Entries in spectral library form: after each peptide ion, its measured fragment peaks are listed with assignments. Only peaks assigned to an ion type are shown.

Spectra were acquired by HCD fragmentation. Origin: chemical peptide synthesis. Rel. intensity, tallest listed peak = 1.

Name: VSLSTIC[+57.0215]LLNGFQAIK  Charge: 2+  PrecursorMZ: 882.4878
130.086,0.08 y1-NH3
147.112,0.16 y1
159.112,0.06 a2
173.127,0.07 SL-CO internal
187.108,0.17 b2
201.123,0.15 SL internal
260.196,0.09 y2
274.121,0.08 IC[+57.0215] internal
282.180,0.31 b3-H2O
300.191,0.08 b3
331.232,0.15 y3
369.211,0.08 b4-H2O
387.207,0.11 IC[+57.0215]L internal
404.191,0.06 GFQA internal
442.266,0.09 y4-NH3
459.290,0.17 y4
470.258,0.15 b5-H2O
606.364,0.09 y5
663.379,0.25 y6
760.402,0.06 y7-NH3
777.424,0.50 y7
890.506,0.49 y8
1003.591,0.33 y9
1146.600,0.11 y10-NH3
1163.621,1.00 y10
1276.699,0.33 y11
1377.744,0.20 y12
1464.782,0.15 y13
Chance of being right: 99%

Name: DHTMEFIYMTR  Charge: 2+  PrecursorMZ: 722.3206
110.071,0.11 immonium H
175.119,0.12 y1
225.097,0.18 a2
235.082,0.08 b2-H2O
239.113,0.04 HT internal
253.092,1.00 b2
259.139,0.04 y2-NH3
276.166,0.04 y2
336.129,0.17 b3-H2O
354.140,0.22 b3
485.183,0.04 b4
570.272,0.12 y4
614.224,0.04 b5
655.802,0.10 y10-H2O 2+
664.812,0.04 y10 2+
683.354,0.09 y5
713.317,0.15 prec-H2O 2+
830.422,0.27 y6
959.468,0.27 y7
1090.504,0.45 y8
1173.545,0.12 y9-H2O
1174.529,0.04 y9-NH3
1191.550,0.64 y9
Chance of being right: 99%

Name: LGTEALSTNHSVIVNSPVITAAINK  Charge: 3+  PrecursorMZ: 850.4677
169.133,0.22 PV-CO internal
171.112,0.18 b2
197.128,0.27 PV internal
244.128,0.20 y2-NH3
254.149,0.14 b3-H2O
261.155,0.45 y2
272.160,0.19 b3
310.212,0.14 PVI internal
357.212,0.20 y3-NH3
359.154,0.16 GTEA internal
374.238,0.19 y3
383.191,0.19 b4-H2O
445.276,0.28 y4
454.227,0.28 b5-H2O
463.786,0.36 y9 2+
472.239,0.20 b5
516.313,0.28 y5
547.266,0.30 b11-H2O 2+
553.337,0.30 PVITAA internal
556.268,0.20 b11 2+
567.311,0.14 b6-H2O
596.799,0.28 b12-H2O 2+
605.805,0.19 b12 2+
617.360,0.67 y6
730.444,0.58 y7
829.514,0.18 y8
926.565,1.00 y9
1013.595,0.35 y10
1111.541,0.15 b11
1127.637,0.47 y11
1192.596,0.18 b12-H2O
1210.607,0.50 b12
1226.710,0.25 y12
1323.690,0.30 b13
1339.788,0.16 y13
1422.756,0.14 b14
Chance of being right: 99%